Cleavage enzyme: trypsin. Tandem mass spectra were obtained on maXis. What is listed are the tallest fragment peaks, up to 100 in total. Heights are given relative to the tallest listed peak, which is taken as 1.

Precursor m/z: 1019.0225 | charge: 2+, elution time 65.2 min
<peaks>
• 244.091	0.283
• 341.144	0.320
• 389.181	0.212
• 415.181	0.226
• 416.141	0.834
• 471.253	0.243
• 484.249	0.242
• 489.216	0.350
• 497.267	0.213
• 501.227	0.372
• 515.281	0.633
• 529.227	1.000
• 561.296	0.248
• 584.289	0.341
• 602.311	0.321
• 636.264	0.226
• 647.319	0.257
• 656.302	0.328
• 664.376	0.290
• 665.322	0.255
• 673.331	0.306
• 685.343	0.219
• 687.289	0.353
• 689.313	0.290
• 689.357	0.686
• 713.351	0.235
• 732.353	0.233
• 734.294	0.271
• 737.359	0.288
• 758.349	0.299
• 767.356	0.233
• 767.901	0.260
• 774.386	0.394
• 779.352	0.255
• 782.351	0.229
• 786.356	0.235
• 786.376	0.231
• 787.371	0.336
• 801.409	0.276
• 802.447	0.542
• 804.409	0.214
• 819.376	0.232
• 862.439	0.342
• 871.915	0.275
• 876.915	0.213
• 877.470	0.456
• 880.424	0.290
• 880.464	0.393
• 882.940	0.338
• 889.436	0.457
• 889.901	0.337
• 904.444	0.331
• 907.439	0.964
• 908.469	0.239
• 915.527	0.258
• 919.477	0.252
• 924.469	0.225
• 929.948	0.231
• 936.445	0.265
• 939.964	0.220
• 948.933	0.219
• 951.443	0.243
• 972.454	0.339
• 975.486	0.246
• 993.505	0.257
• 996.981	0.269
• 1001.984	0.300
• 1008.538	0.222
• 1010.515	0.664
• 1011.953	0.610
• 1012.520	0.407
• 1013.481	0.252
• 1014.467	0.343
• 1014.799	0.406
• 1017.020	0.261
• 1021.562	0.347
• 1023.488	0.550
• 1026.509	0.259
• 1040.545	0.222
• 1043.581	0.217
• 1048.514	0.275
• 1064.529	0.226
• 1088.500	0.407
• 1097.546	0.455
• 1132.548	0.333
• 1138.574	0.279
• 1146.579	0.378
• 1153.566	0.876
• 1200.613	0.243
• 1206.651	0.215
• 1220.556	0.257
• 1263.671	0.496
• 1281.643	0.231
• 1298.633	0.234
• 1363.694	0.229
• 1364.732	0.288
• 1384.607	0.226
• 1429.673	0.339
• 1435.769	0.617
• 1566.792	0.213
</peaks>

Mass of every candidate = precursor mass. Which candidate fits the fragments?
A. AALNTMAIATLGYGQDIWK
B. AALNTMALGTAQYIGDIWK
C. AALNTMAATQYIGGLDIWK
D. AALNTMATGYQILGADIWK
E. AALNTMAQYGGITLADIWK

Selected: D, AALNTMATGYQILGADIWK. Compare the matched b and y ions: 7 for A, 6 for B, 7 for C, 13 for D and 6 for E.

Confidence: 99%
Fragment matches: 689.36 (y6); 1010.52 (precursor-NH3²⁺); 1435.77 (y13); 802.45 (y7); 1263.67 (y11); 774.39 (b8); 584.29 (b6-H2O); 882.94 (y16-NH3²⁺); 656.30 (b7-NH3); 673.33 (b7); 1364.73 (y12); 915.53 (y8); 561.30 (y4); 471.25 (b5); 1043.58 (y9); 1206.65 (y10); 1566.79 (y14)